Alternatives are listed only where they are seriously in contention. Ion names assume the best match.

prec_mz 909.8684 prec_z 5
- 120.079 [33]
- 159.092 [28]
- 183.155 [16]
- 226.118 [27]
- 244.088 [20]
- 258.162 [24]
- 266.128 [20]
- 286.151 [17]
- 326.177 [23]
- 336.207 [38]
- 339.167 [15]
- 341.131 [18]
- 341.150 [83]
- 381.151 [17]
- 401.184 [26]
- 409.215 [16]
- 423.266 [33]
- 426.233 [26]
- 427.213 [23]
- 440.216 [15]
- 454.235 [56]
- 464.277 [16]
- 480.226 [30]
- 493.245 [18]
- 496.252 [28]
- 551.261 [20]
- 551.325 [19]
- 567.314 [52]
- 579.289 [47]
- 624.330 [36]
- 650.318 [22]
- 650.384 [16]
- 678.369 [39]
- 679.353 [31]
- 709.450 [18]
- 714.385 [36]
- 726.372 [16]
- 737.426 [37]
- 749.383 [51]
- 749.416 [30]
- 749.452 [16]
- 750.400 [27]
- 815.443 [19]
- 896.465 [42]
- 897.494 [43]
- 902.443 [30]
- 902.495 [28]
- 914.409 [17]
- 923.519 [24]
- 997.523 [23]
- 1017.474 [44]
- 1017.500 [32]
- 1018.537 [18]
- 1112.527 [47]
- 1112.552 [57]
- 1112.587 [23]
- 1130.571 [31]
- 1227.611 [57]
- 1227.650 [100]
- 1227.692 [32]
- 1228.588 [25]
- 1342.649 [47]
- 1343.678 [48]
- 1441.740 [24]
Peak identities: imm F = 120.08; imm W = 159.09; b3 = 336.21; PQD internal = 341.15; HQD internal = 381.15; WVD internal = 401.18; y3 = 423.27; b8-NH3²⁺ = 440.22; PQDI internal = 454.24; VHQD internal = 480.23; y4 = 551.33; PQDIL internal = 567.31; b5 = 579.29; b6 = 678.37; y5 = 714.39; b7 = 749.38; y6 = 815.44; b8 = 896.47; b9 = 997.52; y8 = 1017.50; b10 = 1112.53; y9-H2O = 1112.55; y9 = 1130.57; y10 = 1227.61; y11 = 1342.65; y12 = 1441.74
Suggested sequence: VVHQDVAFTDPTLDSTEINVPQDILGIWVDPIDSTYQYIK
Match confidence: 90%
Not ruled out: none found
Modified residues: none; Protein's organism: Homo sapiens; Observed mass: 4544.306 Da; Order not shown by the fragments: V1-H3, Q4-D5, P11-W28, D33-S34, Y38-K40

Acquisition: Origin (species): Homo sapiens. Raw data were re-searched with three search engines and a combined score under target-decoy FDR control. Runs are repeated analyses of the same fibroblast line, with no experimental groups. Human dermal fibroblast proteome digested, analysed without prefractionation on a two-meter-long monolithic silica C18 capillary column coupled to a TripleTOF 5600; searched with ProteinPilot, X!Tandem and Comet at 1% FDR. Proteolysis was carried out with trypsin. Source instrument: TripleTOF 5600.